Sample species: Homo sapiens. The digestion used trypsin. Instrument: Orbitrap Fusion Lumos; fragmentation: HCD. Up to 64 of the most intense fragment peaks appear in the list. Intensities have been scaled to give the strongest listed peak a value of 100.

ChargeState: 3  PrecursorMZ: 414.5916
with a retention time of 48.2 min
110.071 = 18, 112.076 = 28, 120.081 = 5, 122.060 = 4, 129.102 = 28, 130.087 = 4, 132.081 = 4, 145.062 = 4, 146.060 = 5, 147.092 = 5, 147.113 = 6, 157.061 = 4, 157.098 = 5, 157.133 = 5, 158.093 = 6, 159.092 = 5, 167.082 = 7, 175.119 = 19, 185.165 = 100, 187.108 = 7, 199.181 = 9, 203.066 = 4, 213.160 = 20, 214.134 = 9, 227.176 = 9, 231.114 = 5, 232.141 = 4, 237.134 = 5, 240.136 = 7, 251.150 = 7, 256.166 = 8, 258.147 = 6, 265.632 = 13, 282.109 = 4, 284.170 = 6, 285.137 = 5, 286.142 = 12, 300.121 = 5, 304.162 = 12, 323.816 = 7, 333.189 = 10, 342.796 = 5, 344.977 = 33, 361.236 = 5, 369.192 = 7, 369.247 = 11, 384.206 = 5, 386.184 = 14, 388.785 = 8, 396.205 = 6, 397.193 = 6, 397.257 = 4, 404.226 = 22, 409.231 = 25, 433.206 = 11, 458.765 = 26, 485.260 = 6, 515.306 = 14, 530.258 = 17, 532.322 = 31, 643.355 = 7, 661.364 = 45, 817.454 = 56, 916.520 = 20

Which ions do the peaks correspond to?
158.093 = y1-NH3, 175.119 = y1, 185.165 = a2, 199.181 = IL-CO internal, 213.160 = b2, 227.176 = IL internal, 232.141 = y2, 258.147 = y5-NH3^2+, 333.189 = y3, 404.226 = y4, 409.231 = y7^2+, 458.765 = y8^2+, 515.306 = y9^2+, 532.322 = y5, 643.355 = y6-H2O, 661.364 = y6, 817.454 = y7, 916.520 = y8

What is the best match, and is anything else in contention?
1. VILVREKATGR, probability 0.90

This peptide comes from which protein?
RAC-beta serine/threonine-protein kinase (AKT2, P31751), residues 166 to 176.

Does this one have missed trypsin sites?
missed=2; after R5 and K7.